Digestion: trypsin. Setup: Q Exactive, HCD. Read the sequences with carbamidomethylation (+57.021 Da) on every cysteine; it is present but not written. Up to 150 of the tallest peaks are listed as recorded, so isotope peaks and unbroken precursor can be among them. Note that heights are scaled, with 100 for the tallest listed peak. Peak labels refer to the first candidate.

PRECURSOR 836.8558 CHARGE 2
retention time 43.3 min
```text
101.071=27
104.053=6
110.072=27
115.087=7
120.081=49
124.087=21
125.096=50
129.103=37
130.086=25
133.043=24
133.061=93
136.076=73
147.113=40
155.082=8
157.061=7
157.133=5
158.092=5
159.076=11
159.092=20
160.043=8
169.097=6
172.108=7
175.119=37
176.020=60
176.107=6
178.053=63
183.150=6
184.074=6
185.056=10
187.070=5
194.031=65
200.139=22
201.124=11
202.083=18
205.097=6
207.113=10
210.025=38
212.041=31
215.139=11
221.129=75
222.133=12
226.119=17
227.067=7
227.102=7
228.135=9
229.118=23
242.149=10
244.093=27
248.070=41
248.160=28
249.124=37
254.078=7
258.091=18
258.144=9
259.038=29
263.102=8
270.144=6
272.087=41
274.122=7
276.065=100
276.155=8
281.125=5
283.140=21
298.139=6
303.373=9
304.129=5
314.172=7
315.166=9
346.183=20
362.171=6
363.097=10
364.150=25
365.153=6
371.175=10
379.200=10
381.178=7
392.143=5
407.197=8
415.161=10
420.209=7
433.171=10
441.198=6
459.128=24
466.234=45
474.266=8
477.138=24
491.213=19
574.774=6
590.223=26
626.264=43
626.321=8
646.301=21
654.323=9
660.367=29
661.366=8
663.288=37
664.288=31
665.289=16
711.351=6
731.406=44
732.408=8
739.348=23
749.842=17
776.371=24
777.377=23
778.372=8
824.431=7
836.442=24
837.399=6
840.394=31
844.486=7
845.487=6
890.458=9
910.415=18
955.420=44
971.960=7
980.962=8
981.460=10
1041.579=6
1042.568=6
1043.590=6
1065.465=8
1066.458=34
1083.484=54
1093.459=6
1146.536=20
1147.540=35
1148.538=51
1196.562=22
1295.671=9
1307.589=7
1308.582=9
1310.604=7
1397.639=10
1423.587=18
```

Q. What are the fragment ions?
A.
ion	m/z
y1 +K	147.113
y2 +T	248.160
y3 +M	379.200
y4 +S	466.234
y5 +C	626.264
y6 +L	739.348
y7 +T	840.394
y8 +D	955.420
y9 +Q	1083.484
y10 +I	1196.562
y11 +N	1310.604
y12 +S	1397.639
b2 +DC	276.065
b3 +S	363.097
b4 +N	477.138
b5 +I	590.223
y1-H2O	129.103
y1-NH3	130.086
y3-NH3	362.171
y9-H2O	1065.465
y9-NH3	1066.458
b4-H2O	459.128
a2	248.070
SNI internal	315.166
immonium Q	101.071
immonium M	104.053
immonium C(cam)	133.043

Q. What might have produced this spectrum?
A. DCSNIQDTLCSMTK
Estimated confidence: 0.99

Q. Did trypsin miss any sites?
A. There are none.

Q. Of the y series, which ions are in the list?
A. y1, y2, y3, y4, y5, y6, y7, y8, y9, y10, y11 and y12.

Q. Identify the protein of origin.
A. Glutaredoxin-2, mitochondrial (A0A1I8HKS4), residues 65 to 78 (shared; other genes: 3).

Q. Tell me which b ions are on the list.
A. b2, b3, b4 and b5.